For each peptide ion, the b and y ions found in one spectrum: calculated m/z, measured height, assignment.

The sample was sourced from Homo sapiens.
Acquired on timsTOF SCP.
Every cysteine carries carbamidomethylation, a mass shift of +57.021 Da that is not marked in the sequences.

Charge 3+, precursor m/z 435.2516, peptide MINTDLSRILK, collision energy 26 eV
BEGIN PEAKS
peak 945.573 I=28 y8
peak 729.498 I=75 y6
peak 688.333 I=54 b6
peak 616.414 I=28 y5
peak 586.854 I=75 y10++
peak 530.311 I=31 y9++
peak 473.290 I=100 y8++
END PEAKS

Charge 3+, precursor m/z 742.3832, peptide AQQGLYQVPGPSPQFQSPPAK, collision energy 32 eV
BEGIN PEAKS
peak 1240.632 I=11 y12
peak 1183.611 I=32 y11
peak 1013.523 I=40 y19++
peak 999.526 I=43 y9
peak 902.473 I=49 y8
peak 888.457 I=100 b8
peak 789.389 I=45 b7
peak 774.414 I=19 y7
peak 718.880 I=57 y14++
peak 669.346 I=80 y13++
peak 661.330 I=44 b6
peak 592.309 I=54 y11++
peak 500.267 I=78 y9++
peak 499.287 I=38 y5
peak 498.267 I=33 b5
peak 412.255 I=46 y4
peak 385.183 I=60 b4
peak 328.162 I=73 b3
peak 315.203 I=63 y3
END PEAKS

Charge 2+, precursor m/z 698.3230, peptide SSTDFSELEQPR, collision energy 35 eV
BEGIN PEAKS
peak 1221.575 I=42 y10
peak 1120.527 I=28 y9
peak 1005.500 I=26 y8
peak 996.416 I=28 b9
peak 858.432 I=71 y7
peak 771.400 I=29 y6
peak 754.289 I=95 b7
peak 642.357 I=99 y5
peak 625.246 I=57 b6
peak 538.214 I=81 b5
peak 529.273 I=98 y4
peak 400.230 I=53 y3
peak 391.146 I=66 b4
peak 272.172 I=100 y2
END PEAKS

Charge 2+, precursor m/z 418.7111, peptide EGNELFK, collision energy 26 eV
BEGIN PEAKS
peak 707.372 I=44 y6
peak 650.351 I=51 y5
peak 536.308 I=7 y4
peak 407.265 I=84 y3
peak 301.114 I=70 b3
peak 294.181 I=100 y2
END PEAKS

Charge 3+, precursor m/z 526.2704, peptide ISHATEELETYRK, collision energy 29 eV
BEGIN PEAKS
peak 1010.479 I=19 b9
peak 938.494 I=27 y7
peak 881.436 I=23 b8
peak 809.452 I=22 y6
peak 768.352 I=17 b7
peak 732.360 I=41 y12++
peak 696.367 I=100 y5
peak 688.844 I=32 y11++
peak 639.310 I=48 b6
peak 567.325 I=61 y4
peak 510.267 I=31 b5
peak 466.277 I=42 y3
peak 441.222 I=44 b8++
peak 409.219 I=23 b4
peak 405.229 I=60 y6++
peak 348.687 I=51 y5++
peak 338.182 I=68 b3
peak 303.214 I=32 y2
peak 284.166 I=57 y4++
END PEAKS

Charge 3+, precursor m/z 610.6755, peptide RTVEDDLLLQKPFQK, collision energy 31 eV
BEGIN PEAKS
peak 1001.614 I=33 y8
peak 888.530 I=35 y7
peak 842.457 I=35 b14++
peak 829.405 I=56 b7
peak 786.935 I=54 y13++
peak 778.428 I=100 b13++
peak 775.446 I=49 y6
peak 716.321 I=49 b6
peak 647.388 I=13 y5
peak 601.294 I=36 b5
peak 557.853 I=50 y9++
peak 519.293 I=98 y4
peak 486.267 I=28 b4
peak 422.240 I=40 y3
END PEAKS